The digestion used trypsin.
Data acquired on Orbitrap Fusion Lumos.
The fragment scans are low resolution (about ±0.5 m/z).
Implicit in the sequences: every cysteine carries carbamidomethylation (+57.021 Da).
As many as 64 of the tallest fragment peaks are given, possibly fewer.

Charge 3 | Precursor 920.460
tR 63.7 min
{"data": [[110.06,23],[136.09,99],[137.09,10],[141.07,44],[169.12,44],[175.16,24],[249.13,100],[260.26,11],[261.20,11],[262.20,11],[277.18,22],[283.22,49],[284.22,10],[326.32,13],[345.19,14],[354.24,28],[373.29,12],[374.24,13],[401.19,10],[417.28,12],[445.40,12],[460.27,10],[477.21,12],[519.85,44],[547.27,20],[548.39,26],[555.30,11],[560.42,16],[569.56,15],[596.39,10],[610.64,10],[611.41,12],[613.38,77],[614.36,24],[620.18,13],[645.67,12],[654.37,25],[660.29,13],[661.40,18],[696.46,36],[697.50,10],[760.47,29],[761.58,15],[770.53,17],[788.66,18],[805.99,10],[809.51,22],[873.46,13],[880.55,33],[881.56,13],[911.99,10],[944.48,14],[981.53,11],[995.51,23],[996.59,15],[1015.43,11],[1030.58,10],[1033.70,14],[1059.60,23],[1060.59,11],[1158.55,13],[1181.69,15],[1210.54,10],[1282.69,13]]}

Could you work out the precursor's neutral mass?
2758.358 Da; that is (m/z − 1.00728) times 3.

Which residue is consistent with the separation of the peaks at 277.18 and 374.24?
Peak-to-peak difference 97.06; matches proline (P), residue mass 97.05.

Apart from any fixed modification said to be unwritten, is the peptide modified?
Yes, report oxidation on M21.

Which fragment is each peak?
  175.16 y(1) +R
  417.28 y(3) +LE
  613.38 y(5) +PV
  760.47 y(6) +M[Oxidation]
  873.46 y(7) +I
  1059.60 y(9) +DA
  277.18 b(2) +LY
  374.24 b(3) +P
  445.40 b(4) +A
  596.39 y(5)-NH3
  249.13 a(2)
  1015.43 b(10)-H2O or y(19)++
  1158.55 y(10) or y(22)++
  110.06 immonium H
  136.09 immonium Y
  614.36 y(5) isotope
  761.58 y(6) isotope
  1060.59 y(9) isotope

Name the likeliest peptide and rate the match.
LYPANATTNSSHGVTSVDAIM[Oxidation]PVLER [0.99]